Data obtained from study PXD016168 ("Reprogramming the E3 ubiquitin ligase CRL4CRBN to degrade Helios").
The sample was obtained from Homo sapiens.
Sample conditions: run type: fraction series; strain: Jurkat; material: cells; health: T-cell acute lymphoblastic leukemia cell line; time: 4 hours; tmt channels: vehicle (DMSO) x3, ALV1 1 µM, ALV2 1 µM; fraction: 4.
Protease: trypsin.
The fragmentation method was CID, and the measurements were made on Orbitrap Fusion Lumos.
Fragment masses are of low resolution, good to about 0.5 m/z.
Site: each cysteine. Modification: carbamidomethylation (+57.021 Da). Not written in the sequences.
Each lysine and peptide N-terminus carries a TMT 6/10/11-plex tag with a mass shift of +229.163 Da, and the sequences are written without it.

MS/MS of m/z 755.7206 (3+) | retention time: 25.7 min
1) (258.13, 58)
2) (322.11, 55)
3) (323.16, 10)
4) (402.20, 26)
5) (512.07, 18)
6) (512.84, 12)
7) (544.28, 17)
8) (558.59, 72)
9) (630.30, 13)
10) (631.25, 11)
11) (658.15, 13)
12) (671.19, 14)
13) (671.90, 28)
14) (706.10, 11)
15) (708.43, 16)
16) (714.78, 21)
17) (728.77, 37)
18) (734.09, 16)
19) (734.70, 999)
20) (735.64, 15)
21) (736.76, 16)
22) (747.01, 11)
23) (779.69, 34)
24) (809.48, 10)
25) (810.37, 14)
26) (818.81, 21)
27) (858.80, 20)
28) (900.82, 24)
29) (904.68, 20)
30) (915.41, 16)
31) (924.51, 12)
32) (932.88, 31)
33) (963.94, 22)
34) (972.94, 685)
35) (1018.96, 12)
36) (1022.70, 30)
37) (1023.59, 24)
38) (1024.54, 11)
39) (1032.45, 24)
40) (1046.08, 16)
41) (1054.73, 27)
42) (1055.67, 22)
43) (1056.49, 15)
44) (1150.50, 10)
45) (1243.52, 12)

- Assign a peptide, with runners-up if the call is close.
  GDVEQKPESESALDM[Oxidation]R
Confidence: 99%

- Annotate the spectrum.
  y2 (322.11); b2 (402.20); b6 2+ (558.59); b9 2+ (714.78); b10 2+ (779.69); y12 2+ (818.81); b12 2+ (858.80); y14 2+ (932.88); b14 2+ (972.94); y10 (1150.50)

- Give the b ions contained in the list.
  b2, b6, b9, b10, b12 and b14.

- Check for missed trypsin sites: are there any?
  Count: 0.

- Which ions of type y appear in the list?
  y2, y10, y12 and y14.

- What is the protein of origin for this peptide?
  Probable E3 ubiquitin-protein ligase HERC1 (HERC1, Q15751), residues 2426 to 2441.